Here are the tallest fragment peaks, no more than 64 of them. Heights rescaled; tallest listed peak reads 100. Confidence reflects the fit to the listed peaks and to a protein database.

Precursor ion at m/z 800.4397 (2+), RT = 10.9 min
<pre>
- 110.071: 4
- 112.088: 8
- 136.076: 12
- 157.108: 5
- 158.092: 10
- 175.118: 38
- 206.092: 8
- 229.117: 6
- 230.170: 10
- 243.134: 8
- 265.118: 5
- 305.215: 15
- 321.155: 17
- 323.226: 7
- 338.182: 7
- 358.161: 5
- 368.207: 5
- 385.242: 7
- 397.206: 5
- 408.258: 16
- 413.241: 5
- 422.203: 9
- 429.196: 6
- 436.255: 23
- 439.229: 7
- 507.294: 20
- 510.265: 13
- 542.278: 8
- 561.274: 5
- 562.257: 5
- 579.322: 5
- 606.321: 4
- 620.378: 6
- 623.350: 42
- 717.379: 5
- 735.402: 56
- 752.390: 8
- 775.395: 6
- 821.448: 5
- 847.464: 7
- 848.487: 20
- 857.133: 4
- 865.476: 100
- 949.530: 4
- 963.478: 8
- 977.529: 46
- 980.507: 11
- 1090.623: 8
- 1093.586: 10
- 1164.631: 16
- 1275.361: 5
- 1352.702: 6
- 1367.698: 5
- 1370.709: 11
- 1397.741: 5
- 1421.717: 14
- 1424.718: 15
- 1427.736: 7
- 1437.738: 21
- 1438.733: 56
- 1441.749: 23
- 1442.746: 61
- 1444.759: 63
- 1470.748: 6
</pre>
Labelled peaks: 175.118 y1 +R, 338.182 y2 +Y, 439.229 y3 +T, 510.265 y4 +A, 623.350 y5 +I, 752.390 y6 +E, 865.476 y7 +I, 980.507 y8 +D, 1093.586 y9 +L, 1164.631 y10 +A, 436.255 b1 +(+304.21)-M, 507.294 b2 +A, 620.378 b3 +L, 735.402 b4 +D, 848.487 b5 +I, 977.529 b6 +E, 1090.623 b7 +I, 157.108 y1-18, 158.092 y1-17, 321.155 y2-17, 422.203 y3-17, 606.321 y5-17, 847.464 y7-18, 963.478 y8-17, 408.258 a1, 949.530 a6, 229.117 LD internal, 243.134 IE internal, 265.118 TY internal, 358.161 DIE internal, 413.241 ALDI internal, 112.088 imm(R-17), 136.076 imm(Y), 305.215 tag ion
Candidate sequences:
1. (+304.21)-MALDIEIATYR: 99%
Molecular formula: C65[13C]7H119N15[15N]2O21S; Monoisotopic mass: 1598.8663 Da; Mass error: -0.9 ppm; Matched intensity: 59%; Backbone bonds with an ion: 10 of 10; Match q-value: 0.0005; Neutral mass: 1598.865 Da; Order not fixed by the main ion series: none

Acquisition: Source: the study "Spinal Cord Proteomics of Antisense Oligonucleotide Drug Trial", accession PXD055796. The sample was prepared from Homo sapiens. Sample details: run type: fraction series; material: spinal cord tissue; extract: high-pH reversed-phase peptide fraction; fraction: 87. Protein digestion was performed with trypsin. Instrument: Orbitrap Astral, HCD.